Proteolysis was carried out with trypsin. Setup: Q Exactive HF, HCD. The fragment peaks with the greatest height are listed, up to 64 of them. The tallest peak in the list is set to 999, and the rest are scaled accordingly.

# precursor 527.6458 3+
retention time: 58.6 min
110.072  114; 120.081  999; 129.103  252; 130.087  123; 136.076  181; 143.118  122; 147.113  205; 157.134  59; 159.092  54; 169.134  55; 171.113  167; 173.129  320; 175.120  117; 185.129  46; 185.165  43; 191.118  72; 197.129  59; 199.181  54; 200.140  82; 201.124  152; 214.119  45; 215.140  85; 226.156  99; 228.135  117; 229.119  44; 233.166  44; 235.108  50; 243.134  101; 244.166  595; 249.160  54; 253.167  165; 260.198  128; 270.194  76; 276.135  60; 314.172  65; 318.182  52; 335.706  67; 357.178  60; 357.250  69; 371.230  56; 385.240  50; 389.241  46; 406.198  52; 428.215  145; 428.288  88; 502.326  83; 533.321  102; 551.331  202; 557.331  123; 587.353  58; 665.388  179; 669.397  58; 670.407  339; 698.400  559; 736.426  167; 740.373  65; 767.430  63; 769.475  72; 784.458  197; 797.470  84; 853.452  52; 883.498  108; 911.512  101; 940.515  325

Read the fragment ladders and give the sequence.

Charge 3+ and m/z 527.6458 put the neutral mass of the precursor at 1579.916 Da.

y series, C-terminal end first, starting from the mass of water plus a proton (19.018):
y1 147.113: +128.095 = K
y2 244.166: +97.053 = P
y3 357.250: +113.084 = L/I
y4 428.288: +71.038 = A
y5 557.331: +129.043 = E
y7 784.458: +227.127 = a gap that fits A + R, or L/I + N, or Q + V (order open)
Delta mass, final y ion to intact peptide (MH+): 796.46 = a gap, left open

Here is the b series, read from the N-terminus and starting from a proton (1.007):
b2 270.194: +269.187 = a gap that fits L/I + R (order open)
b ion 551.331: +281.137 = a gap, left open
b ion 698.400: +147.069 = F
b ion 797.470: +99.070 = V
b ion 911.512: +114.042 = N

Across the two ladders, b 911.512 to the complement of y 557.331: 113.09 = L/I

The steps fix {269.187}{281.137}FVNLEALPK, where a mass stands for residues that they leave open. I and L are not distinguished.

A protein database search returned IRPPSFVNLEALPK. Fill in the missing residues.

Gap 269.187 -> IR (269.185)
Gap 281.137 -> PPS (281.138)
Its calculated mass is 1579.909 Da, and the precursor gives 1579.916.

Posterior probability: 0.99
Peak assignments: 147.11 is y1 | 244.17 is y2 | 357.25 is y3 | 428.29 is y4 | 557.33 is y5 | 784.46 is y7 | 270.19 is b2 | 551.33 is b5 | 698.40 is b6 | 797.47 is b7 | 911.51 is b8 | 129.10 is y1-H2O | 130.09 is y1-NH3 | 226.16 is y2-H2O | 767.43 is y7-NH3 | 253.17 is b2-NH3 | 175.12 is b3-H2O++ | 533.32 is b5-H2O | 670.41 is a6 | 769.48 is a7 | 157.13 is int. AL-CO | 185.13 is int. AL | 200.14 is int. NL-CO | 214.12 is int. VN | 215.14 is int. LE-CO | 228.14 is int. NL | 235.11 is int. SF | 243.13 is int. LE | 314.17 is int. LEA | 357.18 is int. NLE | 428.22 is int. NLEA | 120.08 is immonium F